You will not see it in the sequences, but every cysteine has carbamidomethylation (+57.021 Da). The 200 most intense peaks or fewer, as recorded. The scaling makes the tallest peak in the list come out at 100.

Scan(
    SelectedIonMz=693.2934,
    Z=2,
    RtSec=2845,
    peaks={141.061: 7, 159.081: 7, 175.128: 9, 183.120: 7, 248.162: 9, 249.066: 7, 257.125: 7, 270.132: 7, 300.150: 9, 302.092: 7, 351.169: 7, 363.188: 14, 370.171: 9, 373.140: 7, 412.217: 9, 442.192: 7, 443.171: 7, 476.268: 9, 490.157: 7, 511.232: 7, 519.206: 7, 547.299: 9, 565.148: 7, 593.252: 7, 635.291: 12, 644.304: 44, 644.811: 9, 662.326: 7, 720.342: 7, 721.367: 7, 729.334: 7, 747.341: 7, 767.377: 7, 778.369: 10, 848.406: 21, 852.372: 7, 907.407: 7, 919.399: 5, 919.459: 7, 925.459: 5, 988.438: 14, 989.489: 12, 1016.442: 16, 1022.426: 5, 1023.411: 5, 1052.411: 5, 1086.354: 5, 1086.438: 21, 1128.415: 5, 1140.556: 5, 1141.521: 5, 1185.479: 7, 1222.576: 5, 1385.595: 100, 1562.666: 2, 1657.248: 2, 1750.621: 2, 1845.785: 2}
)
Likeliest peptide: DALS[+79.9663]AADDALDTK
ID confidence: 0.99
Mods: phosphorylation on S4 | Monoisotopic mass: 1384.5759 Da | Precursor error: -2.6 ppm | Backbone bonds with an ion: 7 of 12 | Measured neutral mass: 1384.572 Da | Order taken from the database: D1-L3, S4-A5, A6-D7, T12-K13
Peak identities: 248.162 y2; 363.188 y3; 476.268 y4; 547.299 y5; 662.326 y6; 848.406 y8; 1086.438 y10; 300.150 b3; 1023.411 b10; 1141.521 b12-H3PO4; 644.304 prec-H3PO4++; 644.811 prec-H3PO4++ isotope

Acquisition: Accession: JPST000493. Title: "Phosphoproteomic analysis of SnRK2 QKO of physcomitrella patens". The study looks for phosphoproteins that act downstream of SnRK2 protein kinases in abscisic acid (ABA) signalling in the moss Physcomitrella patens. Phosphoproteomes of a SnRK2 quadruple knockout mutant were measured by label-free LC-MS/MS, presumably alongside wild type. Conditions of this sample: organism: Physcomitrella patens. Proteins were cut into peptides with trypsin. MS/MS acquired on TripleTOF 5600.